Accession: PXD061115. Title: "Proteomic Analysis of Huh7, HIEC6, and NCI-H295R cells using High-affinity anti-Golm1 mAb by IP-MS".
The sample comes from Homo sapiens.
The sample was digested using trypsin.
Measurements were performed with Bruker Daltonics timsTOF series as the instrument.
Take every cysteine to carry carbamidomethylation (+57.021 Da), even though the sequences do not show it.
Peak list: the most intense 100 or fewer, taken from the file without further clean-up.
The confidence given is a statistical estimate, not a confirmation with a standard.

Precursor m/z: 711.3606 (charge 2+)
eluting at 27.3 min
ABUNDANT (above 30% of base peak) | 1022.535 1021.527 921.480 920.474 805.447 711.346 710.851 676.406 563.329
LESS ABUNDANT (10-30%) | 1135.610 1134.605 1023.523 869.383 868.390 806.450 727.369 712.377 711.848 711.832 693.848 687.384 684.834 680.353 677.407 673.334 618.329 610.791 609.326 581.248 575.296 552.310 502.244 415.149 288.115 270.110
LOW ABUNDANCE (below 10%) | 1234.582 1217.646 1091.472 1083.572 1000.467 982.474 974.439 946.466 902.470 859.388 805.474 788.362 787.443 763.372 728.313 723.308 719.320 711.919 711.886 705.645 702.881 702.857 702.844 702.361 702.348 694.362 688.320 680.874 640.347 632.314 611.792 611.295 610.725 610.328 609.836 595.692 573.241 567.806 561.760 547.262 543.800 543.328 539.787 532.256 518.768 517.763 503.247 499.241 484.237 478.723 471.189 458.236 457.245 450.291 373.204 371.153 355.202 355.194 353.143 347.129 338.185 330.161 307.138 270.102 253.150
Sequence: ADTLTDEINFLR[Methyl]
How sure: good
Modified residues: methylation on R12 | Molecular formula: C62H100N16O22 | Theoretical neutral mass: 1420.7198 Da | Precursor error: -9.3 ppm | Cleavages seen: 7 of 11 | Precursor neutral mass: 1420.707 Da
Fragment matches: y8 1021.527 | y7 920.474 | y8 isotope 1022.535 | y4 563.329 | y6 805.447 | y7 isotope 921.480 | y5 676.406 | y9 1134.605 | y10-H2O²⁺ 609.326 | b3 288.115 | b5 502.244 | y6 isotope 806.450 | y9 isotope 1135.610 | b3-H2O 270.110 | y5 isotope 677.407 | y10²⁺ 618.329 | y9²⁺ 567.806 | int. DTL 330.161 | b8 859.388 | precursor-H2O²⁺ 702.361 | y10-H2O 1217.646 | y7-H2O 902.470 | b5-H2O 484.237 | y6-H2O 787.443 | precursor-H2O²⁺ isotope 702.857 | b7-H2O 728.313 | b5 isotope 503.247